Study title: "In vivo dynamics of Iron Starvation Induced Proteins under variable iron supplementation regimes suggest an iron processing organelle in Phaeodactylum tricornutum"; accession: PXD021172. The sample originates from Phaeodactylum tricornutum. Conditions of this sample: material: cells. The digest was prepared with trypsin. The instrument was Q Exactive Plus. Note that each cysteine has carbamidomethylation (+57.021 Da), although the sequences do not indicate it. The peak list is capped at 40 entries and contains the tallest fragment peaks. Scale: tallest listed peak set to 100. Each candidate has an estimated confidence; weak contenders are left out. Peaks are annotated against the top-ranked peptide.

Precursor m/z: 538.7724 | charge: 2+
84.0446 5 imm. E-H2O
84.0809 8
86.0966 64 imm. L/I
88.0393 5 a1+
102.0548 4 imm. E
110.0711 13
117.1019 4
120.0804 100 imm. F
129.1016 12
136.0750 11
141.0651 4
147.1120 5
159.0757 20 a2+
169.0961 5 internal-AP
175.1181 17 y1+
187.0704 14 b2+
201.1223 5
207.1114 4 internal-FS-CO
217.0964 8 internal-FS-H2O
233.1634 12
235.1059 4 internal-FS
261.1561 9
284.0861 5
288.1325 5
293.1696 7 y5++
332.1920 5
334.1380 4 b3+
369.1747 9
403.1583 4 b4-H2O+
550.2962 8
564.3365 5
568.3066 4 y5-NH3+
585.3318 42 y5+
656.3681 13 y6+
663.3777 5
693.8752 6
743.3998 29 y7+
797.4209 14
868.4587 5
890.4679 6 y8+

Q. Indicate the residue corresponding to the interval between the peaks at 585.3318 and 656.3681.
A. For a gap of 71.0363, the match is alanine (A), with residue mass 71.0371.

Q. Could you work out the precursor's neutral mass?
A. With 1.00728 as the proton mass, (m/z − 1.00728) × 2 = 1075.530 Da.

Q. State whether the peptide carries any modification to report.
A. No, nothing to report.

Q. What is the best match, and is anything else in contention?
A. DAFSAPALER (confident, 99%)